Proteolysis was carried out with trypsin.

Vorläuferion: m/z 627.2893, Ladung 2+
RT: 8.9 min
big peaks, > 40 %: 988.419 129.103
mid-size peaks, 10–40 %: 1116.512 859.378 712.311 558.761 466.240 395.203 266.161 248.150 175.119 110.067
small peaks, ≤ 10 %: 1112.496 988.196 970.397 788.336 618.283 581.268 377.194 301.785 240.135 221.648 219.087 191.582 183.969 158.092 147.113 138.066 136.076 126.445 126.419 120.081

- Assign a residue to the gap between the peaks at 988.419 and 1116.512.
  Difference 128.093, in line with lysine (K) (residue mass 128.095).

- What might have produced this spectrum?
  #1 HKEFMDQYR [very strong, 99%]

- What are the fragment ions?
  y7 988.42 | y6 859.38 | y8 1116.51 | y3 466.24 | b2 266.16 | b2-H2O 248.15 | y8^2 558.76 | y1 175.12 | y5 712.31 | b3 395.20 | imm. F 120.08 | b3-H2O 377.19 | b6 788.34 | prec-H2O^2 618.28 | y4 581.27 | imm. Y 136.08 | y1-NH3 158.09